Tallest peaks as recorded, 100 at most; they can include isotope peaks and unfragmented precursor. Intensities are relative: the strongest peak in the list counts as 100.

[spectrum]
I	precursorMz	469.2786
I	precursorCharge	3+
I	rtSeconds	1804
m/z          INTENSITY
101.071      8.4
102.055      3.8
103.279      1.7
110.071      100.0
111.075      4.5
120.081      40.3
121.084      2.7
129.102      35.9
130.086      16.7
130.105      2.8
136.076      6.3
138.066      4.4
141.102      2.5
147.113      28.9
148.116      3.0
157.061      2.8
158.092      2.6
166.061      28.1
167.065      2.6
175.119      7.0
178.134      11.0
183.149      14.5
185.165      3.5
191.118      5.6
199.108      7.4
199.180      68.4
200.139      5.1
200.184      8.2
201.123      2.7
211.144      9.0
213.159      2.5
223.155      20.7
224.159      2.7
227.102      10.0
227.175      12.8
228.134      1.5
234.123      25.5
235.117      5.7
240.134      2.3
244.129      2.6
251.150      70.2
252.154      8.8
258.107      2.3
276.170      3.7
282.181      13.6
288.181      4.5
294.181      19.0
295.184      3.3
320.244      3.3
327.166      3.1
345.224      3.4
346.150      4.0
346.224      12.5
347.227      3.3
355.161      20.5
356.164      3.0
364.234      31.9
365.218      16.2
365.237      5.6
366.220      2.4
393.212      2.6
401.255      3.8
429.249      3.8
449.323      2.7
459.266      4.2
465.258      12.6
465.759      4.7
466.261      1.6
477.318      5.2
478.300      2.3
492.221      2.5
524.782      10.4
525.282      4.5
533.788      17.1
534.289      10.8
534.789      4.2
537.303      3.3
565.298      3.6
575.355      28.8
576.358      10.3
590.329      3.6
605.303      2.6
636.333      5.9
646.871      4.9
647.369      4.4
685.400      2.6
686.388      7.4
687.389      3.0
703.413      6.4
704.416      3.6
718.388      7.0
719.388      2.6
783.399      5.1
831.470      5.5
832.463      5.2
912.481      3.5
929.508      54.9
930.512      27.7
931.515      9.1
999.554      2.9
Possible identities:
1. ILLHPEQPIAFK - 99%
Calculated mass: 1404.8129 Da
Explained intensity: 83%
Backbone bonds with an ion: 11 of 11
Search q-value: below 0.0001
Source protein: NAD(P)H-flavin reductase (fre, B6EPB0)
Neutral mass: 1404.814 Da
Fragment ions: Imm-Q at 101.071, Imm-E at 102.055, Imm-H at 110.071, Imm-H M+1 at 111.075, Imm-F at 120.081, Imm-F M+1 at 121.084, y1-H2O at 129.102, y1-NH3 at 130.086, y1-H2O M+1 at 130.105, y1 at 147.113, y1 M+1 at 148.116, internal-PI-CO at 183.149, internal-PE-CO at 199.108, a2 at 199.180, a2 M+1 at 200.184, internal-PI at 211.144, internal-LH-CO at 223.155, internal-LH-CO M+1 at 224.159, internal-PE at 227.102, b2 at 227.175, internal-HP at 235.117, internal-LH at 251.150, internal-LH M+1 at 252.154, internal-EQ at 258.107, y2-H2O at 276.170, internal-PIA at 282.181, y5^2 at 288.181, y2 at 294.181, y2 M+1 at 295.184, internal-PEQ at 355.161, internal-PEQ M+1 at 356.164, internal-LLH at 364.234, y3 at 365.218, internal-LLH M+1 at 365.237, y3 M+1 at 366.220, internal-PIAF at 429.249, a4 at 449.323, y8^2 at 465.258, y8^2 M+1 at 465.759, y8^2 M+2 at 466.261, b4 at 477.318, y4 at 478.300, internal-HPEQ at 492.221, y9-H2O^2 at 524.782, y9-H2O^2 M+1 at 525.282, y9^2 at 533.788, y9^2 M+1 at 534.289, y9^2 M+2 at 534.789, internal-PEQPI at 565.298, y5 at 575.355, y5 M+1 at 576.358, y10^2 at 590.329, internal-PEQPIA at 636.333, y11^2 at 646.871, y11^2 M+1 at 647.369, b6-H2O at 685.400, y6-NH3 at 686.388, y6-NH3 M+1 at 687.389, b6 at 703.413, b6 M+1 at 704.416, b7 at 831.470, y7 at 832.463, y8-NH3 at 912.481, y8 at 929.508, y8 M+1 at 930.512, y8 M+2 at 931.515

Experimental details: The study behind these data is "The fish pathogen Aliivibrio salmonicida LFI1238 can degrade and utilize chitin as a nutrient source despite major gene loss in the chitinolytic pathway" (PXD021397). The specimen is from Aliivibrio salmonicida LFI1238. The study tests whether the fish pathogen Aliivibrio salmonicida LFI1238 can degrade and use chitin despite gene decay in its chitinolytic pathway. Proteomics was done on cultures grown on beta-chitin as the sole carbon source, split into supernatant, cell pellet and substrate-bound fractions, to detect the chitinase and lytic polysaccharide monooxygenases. Recorded for this sample: strain: LFI1238; medium: minimal medium with 1% beta-chitin as sole carbon source; time: mid-exponential phase. Cleavage enzyme: trypsin. Instrument and fragmentation method: Q Exactive, HCD.